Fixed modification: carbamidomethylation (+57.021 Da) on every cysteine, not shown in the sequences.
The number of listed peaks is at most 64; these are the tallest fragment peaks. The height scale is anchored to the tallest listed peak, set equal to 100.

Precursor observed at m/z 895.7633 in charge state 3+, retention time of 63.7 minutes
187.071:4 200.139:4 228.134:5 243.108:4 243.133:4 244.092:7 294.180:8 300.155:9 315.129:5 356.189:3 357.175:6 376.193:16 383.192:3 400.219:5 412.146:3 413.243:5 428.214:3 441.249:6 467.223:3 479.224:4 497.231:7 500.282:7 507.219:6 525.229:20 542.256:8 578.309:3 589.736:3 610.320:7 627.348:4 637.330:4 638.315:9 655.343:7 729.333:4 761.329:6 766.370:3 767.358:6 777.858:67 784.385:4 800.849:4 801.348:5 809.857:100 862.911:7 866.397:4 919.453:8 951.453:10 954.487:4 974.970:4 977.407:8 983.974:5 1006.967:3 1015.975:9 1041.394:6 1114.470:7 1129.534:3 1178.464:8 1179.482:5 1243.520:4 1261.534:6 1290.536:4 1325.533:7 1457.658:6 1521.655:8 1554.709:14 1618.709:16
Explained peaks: 809.857 y14++, 777.858 y14-CH4SO++, 525.229 b6-NH3, 1618.709 y14, 376.193 y3, 1554.709 y14-CH4SO, 951.453 y17++, 1015.975 y18++, 638.315 b7-NH3, 300.155 b3, 977.407 y9-CH4SO, 542.256 b6, 919.453 y17-CH4SO++, 294.180 internal PPV, 1521.655 y13, 1178.464 y10, 1325.533 y11, 1114.470 y10-CH4SO, 244.092 internal GEG, 655.343 b7, 1457.658 y13-CH4SO, 357.175 b4, 1261.534 y11-CH4SO, 761.329 y13++, 441.249 internal PPVF, 767.358 b8-NH3, 228.134 internal NI, 315.129 internal GEGA, 983.974 y18-CH4SO++, 400.219 a5, 801.348 y14-NH3++, 784.385 b8, 866.397 y15++, 800.849 y14-H2O++, 187.071 internal GE, 627.348 a7, 243.108 internal GAN, 243.133 internal IE, 200.139 internal NI-CO, 729.333 y13-CH4SO++, 637.330 b7-H2O, 954.487 b10, 1006.967 y18-H2O++, 589.736 y10++, 1129.534 y20++, 578.309 internal PPVFH, 766.370 b8-H2O, 428.214 b5
ID: LGEGANIEIGLPPVFHM[Oxidation]GSCVDNSR
Match confidence: firm, 99%
Alternatives: none
PTMs: oxidation on M17; Theoretical neutral mass: 2684.2687 Da; Mass error: -0.2 ppm; Intensity explained: 86%; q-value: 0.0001; Protein match: Carbon monoxide dehydrogenase/acetyl-CoA synthase subunit beta (P27989); Location: 531-555; Protein's organism: Moorella thermoacetica; Measured neutral mass: 2684.268 Da

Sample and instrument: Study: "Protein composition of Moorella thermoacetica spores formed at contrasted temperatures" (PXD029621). Species: Moorella thermoacetica ATCC 39073. The study asks how sporulation temperature affects the structure and protein composition of Moorella thermoacetica spores. Spores were produced at the optimal (55 °C) or low-limit (45 °C) temperature, and total spore protein extracts were compared by label-free shotgun proteomics on three biological replicates per temperature. Recorded for this sample: strain: ATCC 39073; material: spores; treatment: sporulation at 55 °C; medium: meat liver agar; extract: total spore protein extract. Enzyme used for proteolysis: trypsin. Data were collected with HCD fragmentation on Exactive Plus.